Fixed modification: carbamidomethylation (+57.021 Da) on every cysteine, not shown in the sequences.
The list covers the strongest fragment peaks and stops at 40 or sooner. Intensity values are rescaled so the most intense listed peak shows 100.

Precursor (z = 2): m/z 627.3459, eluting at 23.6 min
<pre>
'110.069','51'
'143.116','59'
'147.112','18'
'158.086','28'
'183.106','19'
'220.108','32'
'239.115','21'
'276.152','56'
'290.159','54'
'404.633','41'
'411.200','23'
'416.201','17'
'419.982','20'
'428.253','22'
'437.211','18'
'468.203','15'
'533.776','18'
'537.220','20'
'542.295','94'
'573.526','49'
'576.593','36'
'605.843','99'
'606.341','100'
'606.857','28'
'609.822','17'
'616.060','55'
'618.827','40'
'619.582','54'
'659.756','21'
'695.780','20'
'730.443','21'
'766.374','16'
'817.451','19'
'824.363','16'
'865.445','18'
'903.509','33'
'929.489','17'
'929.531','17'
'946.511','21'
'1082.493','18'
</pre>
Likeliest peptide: GLHESAK(carb)VIEK - strong, 90%
Modifications: carbamylation on K7 | Elemental formula: C54H92N16O18 | Theoretical neutral mass: 1252.6776 Da | Bond coverage: 8 of 10 | Precursor neutral mass: 1252.677 Da | Order not fixed by the main ion series: G1-L2, A6-K7
Peaks accounted for: 147.112 [y1+ +K]; 276.152 [y2+ +E]; 730.443 [y6+]; 946.511 [y8+ +ES]; 542.295 [y9++ +H]; 437.211 [b4+]; 766.374 [b7+ +SAK(carb)]; 865.445 [b8+ +V]; 929.489 [y8-NH3+]; 533.776 [y9-NH3++]; 290.159 [b3-H2O+]; 143.116 [a2+]; 618.827 [precursor-NH3++]; 110.069 [immonium H]

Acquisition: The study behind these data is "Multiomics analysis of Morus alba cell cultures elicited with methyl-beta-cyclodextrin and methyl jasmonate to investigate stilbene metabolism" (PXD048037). This one is from Morus alba. The sample: material: suspension culture cells; extract: total protein, phenol extraction, tryptic digest. The digest was prepared with trypsin. Spectra were acquired by CID fragmentation; the instrument was 6550 iFunnel Q-TOF LC/MS.